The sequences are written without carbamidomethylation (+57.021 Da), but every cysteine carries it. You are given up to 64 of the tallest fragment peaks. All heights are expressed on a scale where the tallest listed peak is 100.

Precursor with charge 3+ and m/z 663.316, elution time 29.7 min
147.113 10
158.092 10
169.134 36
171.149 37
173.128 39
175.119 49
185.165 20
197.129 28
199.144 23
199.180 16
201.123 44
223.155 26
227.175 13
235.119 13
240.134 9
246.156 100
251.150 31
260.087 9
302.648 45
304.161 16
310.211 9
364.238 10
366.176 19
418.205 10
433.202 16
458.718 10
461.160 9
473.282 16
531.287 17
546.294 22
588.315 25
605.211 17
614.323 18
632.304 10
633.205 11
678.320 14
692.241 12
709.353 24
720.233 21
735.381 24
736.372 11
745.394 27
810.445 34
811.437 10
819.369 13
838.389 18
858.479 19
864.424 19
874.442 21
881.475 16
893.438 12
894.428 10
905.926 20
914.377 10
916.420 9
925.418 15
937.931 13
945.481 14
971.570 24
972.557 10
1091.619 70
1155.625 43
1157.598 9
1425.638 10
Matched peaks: y1 +R at 175.119; y2 +A at 246.156; y4 +GD at 418.205; y5 +L at 531.287; y6 +M[Oxidation] at 678.320; y8 +PV at 874.442; y9 +A at 945.481; y11 +PI at 1155.625; y17(2+) at 937.931; b2 +LS at 201.123; y1-NH3 at 158.092; y6-CH4SO at 614.323; y8-CH4SO at 810.445; y11-CH4SO at 1091.619; y17-CH4SO(2+) at 905.926; b3-H2O at 240.134; a2 at 173.128; internal SGD at 260.087; internal YCH at 461.160
Likeliest peptide: LSGDYCHPIAPVM[Oxidation]LGDAR
Assignment confidence: secure
Runners-up: none close
Mods: oxidation on M13 | Calculated monoisotopic mass: 1986.9292 Da | Intensity explained: 40% | Cleavages seen: 10 of 17 | From protein: 2 amino 3 ketobutyrate coenzyme A ligase (EmuJ_000107200, A0A087VY86) | Location: 342-359

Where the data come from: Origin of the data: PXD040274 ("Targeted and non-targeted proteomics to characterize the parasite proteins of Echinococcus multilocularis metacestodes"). The sample was taken from Echinococcus multilocularis. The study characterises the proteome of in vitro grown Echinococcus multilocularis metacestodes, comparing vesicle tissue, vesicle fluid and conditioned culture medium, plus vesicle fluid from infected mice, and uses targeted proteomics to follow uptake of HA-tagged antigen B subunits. Conditions of this sample: material: metacestode vesicle tissue; method: nanoLC C18, Q Exactive, data-dependent label-free. Protein cleavage by trypsin. Fragmentation = HCD.